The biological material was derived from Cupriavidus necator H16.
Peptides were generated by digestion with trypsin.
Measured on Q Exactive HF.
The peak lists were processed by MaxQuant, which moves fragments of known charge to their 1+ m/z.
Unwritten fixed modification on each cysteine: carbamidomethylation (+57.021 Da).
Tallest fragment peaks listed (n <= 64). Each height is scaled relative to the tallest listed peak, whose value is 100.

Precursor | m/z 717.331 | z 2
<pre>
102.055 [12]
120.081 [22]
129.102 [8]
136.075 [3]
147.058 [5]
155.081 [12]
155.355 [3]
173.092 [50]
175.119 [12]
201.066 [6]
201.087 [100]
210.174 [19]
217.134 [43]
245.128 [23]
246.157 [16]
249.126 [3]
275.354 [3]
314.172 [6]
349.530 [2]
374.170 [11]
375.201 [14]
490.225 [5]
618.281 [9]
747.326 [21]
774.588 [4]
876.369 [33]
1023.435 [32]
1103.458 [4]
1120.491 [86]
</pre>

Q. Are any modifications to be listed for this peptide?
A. Negative.

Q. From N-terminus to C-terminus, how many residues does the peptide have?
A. Its length is 12 residues.

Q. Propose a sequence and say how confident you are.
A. AELPFEEQDEAR
Conf.: 99%

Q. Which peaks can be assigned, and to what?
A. 102.055 = immonium E, 120.081 = immonium F, 173.092 = a(2)+, 175.119 = y(1)+, 201.087 = b(2)+, 217.134 = internal PF-CO, 245.128 = internal PF, 246.157 = y(2)+, 314.172 = b(3)+, 374.170 = y(6)++, 375.201 = y(3)+, 490.225 = y(4)+, 618.281 = y(5)+, 747.326 = y(6)+, 876.369 = y(7)+, 1023.435 = y(8)+, 1103.458 = y(9)-NH3+, 1120.491 = y(9)+

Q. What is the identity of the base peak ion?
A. At m/z 201.087: b(2)+, corresponding to the first 2 residues (AE), charge 1+.

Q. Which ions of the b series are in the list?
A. b2 and b3.

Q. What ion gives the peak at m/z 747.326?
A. At m/z 747.326 the ion is y(6)+, which denotes the last 6 residues (EQDEAR), charge 1+.